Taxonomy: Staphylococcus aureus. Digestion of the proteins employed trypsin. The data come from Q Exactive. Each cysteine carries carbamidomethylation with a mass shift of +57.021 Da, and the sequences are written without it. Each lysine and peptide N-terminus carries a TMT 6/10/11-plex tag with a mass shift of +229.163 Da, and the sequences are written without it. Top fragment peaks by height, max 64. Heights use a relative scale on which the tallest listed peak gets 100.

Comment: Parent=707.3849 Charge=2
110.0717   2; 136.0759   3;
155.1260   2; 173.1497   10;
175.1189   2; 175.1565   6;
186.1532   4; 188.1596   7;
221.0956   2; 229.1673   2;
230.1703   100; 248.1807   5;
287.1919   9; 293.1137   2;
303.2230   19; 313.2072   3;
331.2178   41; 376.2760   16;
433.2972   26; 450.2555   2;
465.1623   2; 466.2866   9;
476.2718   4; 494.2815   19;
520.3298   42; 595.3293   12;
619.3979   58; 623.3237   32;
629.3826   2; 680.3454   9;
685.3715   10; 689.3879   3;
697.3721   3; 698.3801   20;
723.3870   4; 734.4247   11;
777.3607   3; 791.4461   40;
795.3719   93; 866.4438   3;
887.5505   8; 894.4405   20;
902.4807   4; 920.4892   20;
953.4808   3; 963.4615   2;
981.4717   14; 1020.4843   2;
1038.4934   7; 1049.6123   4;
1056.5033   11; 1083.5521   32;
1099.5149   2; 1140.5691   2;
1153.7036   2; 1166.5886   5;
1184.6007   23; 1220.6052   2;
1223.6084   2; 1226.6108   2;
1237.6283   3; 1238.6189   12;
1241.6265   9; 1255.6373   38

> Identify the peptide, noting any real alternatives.
TYEGDVSGK 99%

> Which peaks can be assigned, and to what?
  376.2760 y1+
  433.2972 y2+
  520.3298 y3+
  619.3979 y4+
  734.4247 y5+
  791.4461 y6+
  920.4892 y7+
  1083.5521 y8+
  331.2178 b1+
  494.2815 b2+
  623.3237 b3+
  680.3454 b4+
  795.3719 b5+
  894.4405 b6+
  981.4717 b7+
  1038.4934 b8+
  902.4807 y7-H2O+
  476.2718 b2-H2O+
  777.3607 b5-H2O+
  963.4615 b7-H2O+
  1020.4843 b8-H2O+
  303.2230 a1+
  466.2866 a2+
  595.3293 a3+
  866.4438 a6+
  953.4808 a7+
  698.3801 parent-H2O++
  293.1137 internal YE
  465.1623 internal YEGD
  136.0759 imm Y
  230.1703 tag ion

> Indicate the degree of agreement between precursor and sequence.
Compared with the calculated m/z (707.3849), the error amounts to 0.0 ppm.

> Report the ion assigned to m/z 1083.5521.
The peak at m/z 1083.5521 comes from y8+, that is, the last 8 residues (YEGDVSGK), charge 1+.

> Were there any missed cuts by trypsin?
No, none.